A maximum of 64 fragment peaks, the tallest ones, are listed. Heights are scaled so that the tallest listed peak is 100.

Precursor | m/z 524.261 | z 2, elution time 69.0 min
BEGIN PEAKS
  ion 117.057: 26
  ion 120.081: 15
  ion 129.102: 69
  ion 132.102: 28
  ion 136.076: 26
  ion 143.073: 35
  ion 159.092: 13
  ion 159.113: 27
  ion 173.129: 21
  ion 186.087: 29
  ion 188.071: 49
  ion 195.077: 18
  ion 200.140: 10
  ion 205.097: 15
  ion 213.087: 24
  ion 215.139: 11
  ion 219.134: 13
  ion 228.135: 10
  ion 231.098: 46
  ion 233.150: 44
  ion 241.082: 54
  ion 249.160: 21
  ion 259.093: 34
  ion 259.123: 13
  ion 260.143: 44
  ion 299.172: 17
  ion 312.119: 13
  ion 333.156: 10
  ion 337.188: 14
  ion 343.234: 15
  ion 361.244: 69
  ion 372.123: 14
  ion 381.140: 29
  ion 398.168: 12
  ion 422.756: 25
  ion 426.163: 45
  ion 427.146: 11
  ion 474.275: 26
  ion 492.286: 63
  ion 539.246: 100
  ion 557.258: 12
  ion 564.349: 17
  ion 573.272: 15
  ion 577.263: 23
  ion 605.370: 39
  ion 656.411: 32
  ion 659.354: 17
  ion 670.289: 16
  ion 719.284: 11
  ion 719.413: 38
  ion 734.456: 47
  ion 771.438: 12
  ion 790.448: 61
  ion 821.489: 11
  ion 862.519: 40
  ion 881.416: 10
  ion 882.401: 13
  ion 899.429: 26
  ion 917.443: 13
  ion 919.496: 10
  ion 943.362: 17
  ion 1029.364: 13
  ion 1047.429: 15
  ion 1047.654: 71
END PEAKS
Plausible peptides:
* QEMAIQQSL - 90%
Elemental formula: C43H74N12O16S; Share of listed intensity explained: 7%; Cleavages seen: 3 of 8; Protein: Coiled-coil domain-containing protein 80 (CCDC80, Q76M96); Measured neutral mass: 1046.507 Da; Order not fixed by the main ion series: Q1-I5
Fragment ions:
m/z 241.082: b2-NH3
m/z 132.102: y1
m/z 573.272: b5
m/z 372.123: b3-NH3
m/z 219.134: y2
Probably co-isolated: EEANLMKTL [z=2] - y2 233.150, b2 259.093, y3 361.244, y4 492.286, b5 557.258, y5 605.370, y6 719.413, y7 790.448, b8 917.443, y8 919.496

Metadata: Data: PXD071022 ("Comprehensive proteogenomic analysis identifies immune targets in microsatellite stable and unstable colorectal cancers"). The sample was obtained from Homo sapiens. Sample details: material: primary tumor tissue (colon); clinical group: colorectal signet ring cell carcinoma; extract: HLA class I peptides (W6/32 immunoprecipitation). Was there a digestion step? No, the peptides were measured without protease treatment. Acquisition was done on Orbitrap Ascend.